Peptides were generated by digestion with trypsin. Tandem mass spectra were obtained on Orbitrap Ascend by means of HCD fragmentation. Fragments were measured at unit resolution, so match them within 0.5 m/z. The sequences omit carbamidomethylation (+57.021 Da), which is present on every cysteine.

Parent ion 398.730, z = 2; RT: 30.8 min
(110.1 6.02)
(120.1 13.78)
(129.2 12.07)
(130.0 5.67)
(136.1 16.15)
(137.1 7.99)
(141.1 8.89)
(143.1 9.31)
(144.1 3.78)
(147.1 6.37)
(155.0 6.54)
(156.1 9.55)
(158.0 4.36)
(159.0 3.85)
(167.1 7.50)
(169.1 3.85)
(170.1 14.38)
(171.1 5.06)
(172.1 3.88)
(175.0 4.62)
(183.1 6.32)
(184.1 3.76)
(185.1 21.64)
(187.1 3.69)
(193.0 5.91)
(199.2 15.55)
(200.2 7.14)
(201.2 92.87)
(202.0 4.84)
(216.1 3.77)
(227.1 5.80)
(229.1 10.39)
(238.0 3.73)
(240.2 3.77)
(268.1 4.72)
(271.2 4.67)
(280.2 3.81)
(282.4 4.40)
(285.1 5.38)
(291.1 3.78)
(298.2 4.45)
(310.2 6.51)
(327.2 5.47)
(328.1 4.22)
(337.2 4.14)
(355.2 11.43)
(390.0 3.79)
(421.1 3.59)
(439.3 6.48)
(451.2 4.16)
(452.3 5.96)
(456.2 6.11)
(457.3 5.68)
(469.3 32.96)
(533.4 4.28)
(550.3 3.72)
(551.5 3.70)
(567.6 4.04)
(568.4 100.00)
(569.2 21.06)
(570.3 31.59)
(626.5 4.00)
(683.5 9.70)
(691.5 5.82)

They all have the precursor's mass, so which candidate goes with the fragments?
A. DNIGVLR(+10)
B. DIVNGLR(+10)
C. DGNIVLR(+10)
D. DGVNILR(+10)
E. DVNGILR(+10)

B
Totals of matched b and y ions: 3 for A, 8 for B, 2 for C, 2 for D and 2 for E.

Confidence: 0.99
Ion assignments:
  185.1 y1 +R(+10)
  298.2 y2 +L
  355.2 y3 +G
  469.3 y4 +N
  568.4 y5 +V
  229.1 b2 +DI
  167.1 y1-18
  280.2 y2-18
  310.2 b3-18
  201.2 a2
  569.2 y5 isotope